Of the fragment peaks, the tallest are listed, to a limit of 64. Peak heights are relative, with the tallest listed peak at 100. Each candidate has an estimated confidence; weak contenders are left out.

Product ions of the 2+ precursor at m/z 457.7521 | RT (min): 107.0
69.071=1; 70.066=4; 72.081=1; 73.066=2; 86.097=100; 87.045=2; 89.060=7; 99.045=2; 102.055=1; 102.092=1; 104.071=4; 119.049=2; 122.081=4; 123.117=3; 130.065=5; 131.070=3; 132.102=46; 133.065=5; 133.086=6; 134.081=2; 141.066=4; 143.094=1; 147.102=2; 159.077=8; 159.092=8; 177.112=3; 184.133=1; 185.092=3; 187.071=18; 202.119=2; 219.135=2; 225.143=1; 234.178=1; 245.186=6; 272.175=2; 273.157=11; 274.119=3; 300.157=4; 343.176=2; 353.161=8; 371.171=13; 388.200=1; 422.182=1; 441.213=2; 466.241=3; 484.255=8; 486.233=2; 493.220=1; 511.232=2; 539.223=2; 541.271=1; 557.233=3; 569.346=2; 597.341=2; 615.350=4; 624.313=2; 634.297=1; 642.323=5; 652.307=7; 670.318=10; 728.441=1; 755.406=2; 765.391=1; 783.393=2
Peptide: GELPSWIL, probability 0.98
PTMs: none
Molecular formula: C44H67N9O12
Monoisotopic mass: 913.4909 Da
Explained intensity: 70%
Backbone bonds with an ion: 4 of 7
Protein match: ATP synthase F(0) complex subunit f, mitochondrial (ATP5MF, P56134)
Position in protein: 24-31
Protein's organism: Homo sapiens
Assignments: imm(P) (70.066); imm(L/I) (86.097); imm(E) (102.055); y(1) (132.102); a(2) (159.077); imm(W) (159.092); int. PS (185.092); b(2) (187.071); y(2) (245.186); int. SW (274.119); b(3) (300.157); int. PSW-H2O (353.161); int. PSW (371.171); int. LPSW (484.255); y(5)-H2O (597.341); y(5) (615.350); a(6) (642.323); b(6)-H2O (652.307); b(6) (670.318); y(6) (728.441); b(7)-H2O (765.391)

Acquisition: The sample under study is from Homo sapiens. The peptides were measured without protease digestion. Recorded with HCD fragmentation (instrument: Q Exactive).